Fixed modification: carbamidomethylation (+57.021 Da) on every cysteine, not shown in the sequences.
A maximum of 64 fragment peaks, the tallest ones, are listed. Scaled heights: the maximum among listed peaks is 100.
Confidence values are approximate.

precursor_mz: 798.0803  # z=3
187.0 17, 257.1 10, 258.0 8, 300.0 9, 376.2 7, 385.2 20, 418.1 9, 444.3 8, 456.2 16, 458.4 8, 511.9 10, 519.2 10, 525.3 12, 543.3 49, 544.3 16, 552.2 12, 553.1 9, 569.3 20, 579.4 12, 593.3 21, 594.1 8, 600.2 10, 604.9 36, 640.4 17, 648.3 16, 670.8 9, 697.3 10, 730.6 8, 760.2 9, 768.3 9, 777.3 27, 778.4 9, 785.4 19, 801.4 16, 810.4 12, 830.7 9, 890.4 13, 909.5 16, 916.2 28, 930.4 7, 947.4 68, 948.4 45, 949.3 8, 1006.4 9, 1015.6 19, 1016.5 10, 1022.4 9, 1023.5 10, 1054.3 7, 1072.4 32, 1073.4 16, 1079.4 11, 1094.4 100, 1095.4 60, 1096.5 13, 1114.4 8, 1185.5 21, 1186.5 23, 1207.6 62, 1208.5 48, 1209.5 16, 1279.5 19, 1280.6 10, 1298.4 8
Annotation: y4+ (418.1) | y5+ (519.2) | y6+ (648.3) | y7+ (777.3) | y8+ (890.4) | y9+ (947.4) | y10+ (1094.4) | y11+ (1207.6) | b4+ (257.1) | b5+ (385.2) | b6+ (456.2) | b7+ (569.3) | b8+ (697.3) | b11+ (1072.4) | b12+ (1185.5) | b12++ (593.3) | b13+ (1298.4) | b7-NH3+ (552.2) | b11-H2O+ (1054.3) | b22-H2O++ (1114.4) | y7+ M+1 (778.4) | y9+ M+1 (948.4) | b11+ M+1 (1073.4) | y10+ M+1 (1095.4) | y11+ M+1 (1208.5)
Possible sequences:
#1 GAAGQAIQNM(ox)NIIFGLEETTGLK, high
Calculated mass: 2391.2104 Da | Error: +3.6 ppm | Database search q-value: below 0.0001 | Species: Filifactor alocis | Measured neutral mass: 2391.219 Da | Order taken from the database: G1-G4, N9-N11, T20-K23

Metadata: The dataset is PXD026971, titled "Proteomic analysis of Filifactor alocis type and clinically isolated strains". The sample is from Filifactor alocis. Conditions of this sample: material: cells; medium: fastidious anaerobe agar; time: 3 days; extract: tryptic digest (PreOmics iST). Digestion protease: trypsin. Tandem mass spectra were obtained on Orbitrap Fusion by means of HCD fragmentation. Fragments were measured at unit resolution, so match them within 0.5 m/z.